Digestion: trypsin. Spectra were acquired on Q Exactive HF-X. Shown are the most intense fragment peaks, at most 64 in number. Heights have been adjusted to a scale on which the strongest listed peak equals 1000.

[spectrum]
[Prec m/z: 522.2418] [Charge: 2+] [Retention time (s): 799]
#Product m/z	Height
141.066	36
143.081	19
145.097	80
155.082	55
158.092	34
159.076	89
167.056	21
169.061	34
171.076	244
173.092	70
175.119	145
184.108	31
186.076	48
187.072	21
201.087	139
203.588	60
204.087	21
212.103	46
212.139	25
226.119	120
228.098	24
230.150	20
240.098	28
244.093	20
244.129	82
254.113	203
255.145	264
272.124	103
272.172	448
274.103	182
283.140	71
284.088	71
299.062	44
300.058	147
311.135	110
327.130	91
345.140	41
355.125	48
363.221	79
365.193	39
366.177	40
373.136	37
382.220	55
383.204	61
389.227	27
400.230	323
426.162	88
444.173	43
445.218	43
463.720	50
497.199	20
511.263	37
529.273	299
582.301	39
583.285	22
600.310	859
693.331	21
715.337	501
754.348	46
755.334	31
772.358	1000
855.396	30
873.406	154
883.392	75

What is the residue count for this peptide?
10 residues in total.

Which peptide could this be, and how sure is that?
[+42.0106]-GATGDAEQPR (0.99)

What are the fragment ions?
y7: 772.358
y5: 600.310
y6: 715.337
y2: 272.172
y3: 400.230
y4: 529.273
y2-NH3: 255.145
b2: 171.076
b3-H2O: 254.113
int(TGD): 274.103
y8: 873.406
y1: 175.119
int(AE): 201.087
int(QP): 226.119
b4-H2O: 311.135
b3: 272.124
int(TG): 159.076
b5-H2O: 426.162
a3: 244.129
int(AT-CO): 145.097
int(AT): 173.092
y3-NH3: 383.204
int(AT-H2O): 155.082
y3-H2O: 382.220
y9-H2O^2+: 463.720
y7-H2O: 754.348
b5: 444.173
int(ATGD): 345.140
y5-H2O: 582.301
y4-H2O: 511.263
int(GDAE): 373.136
int(TG-H2O): 141.066
y1-NH3: 158.092
y7-NH3: 755.334
y8-H2O: 855.396
y5-NH3: 583.285
int(DA): 187.072
b6-H2O: 497.199
int(GDA): 244.093
a2: 143.081